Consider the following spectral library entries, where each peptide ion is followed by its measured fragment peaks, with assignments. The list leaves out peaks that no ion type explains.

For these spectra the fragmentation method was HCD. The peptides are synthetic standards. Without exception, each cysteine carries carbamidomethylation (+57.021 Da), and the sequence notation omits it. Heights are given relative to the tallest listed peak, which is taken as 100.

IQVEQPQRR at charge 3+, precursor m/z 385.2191
175.1189 | 11 [y1]
225.1227 | 4 [b2-NH3]
242.1493 | 7 [b2]
278.6693 | 4 [y4++]
342.6984 | 14 [y5++]
379.5434 | 2 [precursor-NH3+++]
398.2111 | 3 [y6-H2O++]
407.2197 | 13 [y6++]
442.2566 | 6 [y3-NH3]
456.7539 | 100 [y7++]
511.7755 | 18 [y8-H2O++]
512.2711 | 56 [y8-NH3++]
520.7837 | 78 [y8++]
539.3030 | 9 [y4-NH3]
Match probability: 0.99

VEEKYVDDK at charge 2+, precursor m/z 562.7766
102.0547 | 3 [immonium E]
129.1022 | 45 [y1-H2O]
130.0863 | 12 [y1-NH3]
136.0753 | 2 [immonium Y]
147.1128 | 29 [y1]
201.1232 | 58 [a2]
229.1181 | 53 [b2]
240.1339 | 24 [internal EK-H2O]
244.1299 | 5 [y2-H2O]
245.1120 | 5 [y2-NH3]
258.1448 | 10 [internal EK]
259.0915 | 5 [internal EE]
262.1394 | 100 [y2]
358.1614 | 11 [b3]
369.1772 | 3 [internal EEK-H2O]
377.1666 | 23 [y3]
384.2007 | 4 [y6++]
387.1886 | 3 [internal EEK]
403.1966 | 2 [internal EKY-H2O]
421.2080 | 4 [internal EKY]
439.7159 | 23 [y7-H2O++]
448.7216 | 16 [y7++]
476.2351 | 18 [y4]
486.2583 | 6 [b4]
493.1936 | 3 [internal YVDD]
504.2376 | 38 [y8-H2O++]
506.2587 | 7 [internal KYVD]
513.2432 | 20 [y8++]
520.2745 | 4 [internal EKYV]
550.2530 | 3 [internal EEKY]
553.7696 | 8 [precursor-H2O++]
631.3113 | 8 [b5-H2O]
639.2977 | 47 [y5]
649.3180 | 17 [b5]
748.3889 | 9 [b6]
767.3929 | 26 [y6]
863.4145 | 26 [b7]
878.4234 | 15 [y7-H2O]
879.4055 | 7 [y7-NH3]
896.4352 | 60 [y7]
978.4385 | 6 [b8]
1007.4696 | 7 [y8-H2O]
1025.4771 | 25 [y8]
Match probability: 0.99